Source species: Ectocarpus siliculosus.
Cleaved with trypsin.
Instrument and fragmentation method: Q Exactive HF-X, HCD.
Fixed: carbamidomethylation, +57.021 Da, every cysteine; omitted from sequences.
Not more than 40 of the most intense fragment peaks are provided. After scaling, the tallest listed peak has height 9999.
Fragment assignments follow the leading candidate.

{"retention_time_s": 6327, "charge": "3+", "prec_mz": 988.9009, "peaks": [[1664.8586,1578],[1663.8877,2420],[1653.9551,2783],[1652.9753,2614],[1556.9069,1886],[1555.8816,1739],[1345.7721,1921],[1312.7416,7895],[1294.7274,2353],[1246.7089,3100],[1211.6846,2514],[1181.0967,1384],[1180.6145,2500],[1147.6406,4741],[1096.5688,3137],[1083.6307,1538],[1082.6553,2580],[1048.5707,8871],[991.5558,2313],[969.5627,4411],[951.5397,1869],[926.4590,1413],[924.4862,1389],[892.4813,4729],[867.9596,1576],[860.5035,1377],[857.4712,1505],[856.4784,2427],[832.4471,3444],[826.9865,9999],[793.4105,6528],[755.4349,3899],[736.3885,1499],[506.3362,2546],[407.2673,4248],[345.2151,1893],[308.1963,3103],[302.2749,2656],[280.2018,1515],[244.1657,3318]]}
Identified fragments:
244.1657,y2
345.2151,y3
736.3885,y6
793.4105,y7
892.4813,y8
991.5558,y9
1048.5707,y10
1147.6406,y11
1246.7089,y12
1345.7721,y13
1652.9753,y16
826.9865,y16++
755.4349,b7
856.4784,b8
969.5627,b9
1082.6553,b10
1211.6846,b11
1312.7416,b12
1294.7274,b12-H2O
308.1963,internal PPI
407.2673,internal PPIV
506.3362,internal PPIVV
Interpretation: KEVVEAVTILETPPIVVVGVVGYVETPK
Est. probability: 99%
Mods: none | Calculated monoisotopic mass: 2963.6835 Da | Error: -0.9 ppm | Bond coverage: 16 of 27 | From protein: Ribosomal protein L3 (Esi_0110_0046, D7FHR5) | Location: 103-130 | Species: Ectocarpus siliculosus